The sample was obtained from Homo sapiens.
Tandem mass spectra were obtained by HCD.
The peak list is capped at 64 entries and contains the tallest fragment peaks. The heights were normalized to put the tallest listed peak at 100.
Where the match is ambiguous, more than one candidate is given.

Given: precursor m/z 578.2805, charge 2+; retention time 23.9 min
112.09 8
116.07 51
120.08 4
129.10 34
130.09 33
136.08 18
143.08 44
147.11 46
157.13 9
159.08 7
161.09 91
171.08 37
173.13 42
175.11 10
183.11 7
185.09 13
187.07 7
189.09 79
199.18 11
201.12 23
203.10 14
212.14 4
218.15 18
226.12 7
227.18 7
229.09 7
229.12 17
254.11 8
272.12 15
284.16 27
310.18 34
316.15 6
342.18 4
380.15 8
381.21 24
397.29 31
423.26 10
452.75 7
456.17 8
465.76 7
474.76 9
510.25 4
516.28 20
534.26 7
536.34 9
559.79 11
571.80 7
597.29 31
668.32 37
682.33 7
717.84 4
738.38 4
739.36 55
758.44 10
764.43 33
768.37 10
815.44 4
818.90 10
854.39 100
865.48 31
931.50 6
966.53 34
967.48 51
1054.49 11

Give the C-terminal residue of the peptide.
It is lysine (K).

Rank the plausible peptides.
TSLDAASEYAK - 99%

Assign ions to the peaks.
y8 (854.39), a2 (161.09), b2 (189.09), y7 (739.36), y1 (147.11), internal-AA (143.08), b2-18 (171.08), y6 (668.32), y1-18 (129.10), y1-17 (130.09), y5 (597.29), b3-18 (284.16), y3 (381.21), y2-17 (201.12), y2 (218.15), Imm-Y (136.08), internal-LD (229.12), internal-SEY (380.15), internal-DA (187.07), internal-AS (159.08), internal-SLD (316.15), y4 (510.25)

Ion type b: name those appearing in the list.
b2.

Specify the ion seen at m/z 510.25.
mz=510.25; ion=y4; description=the last 4 residues (EYAK), charge 1+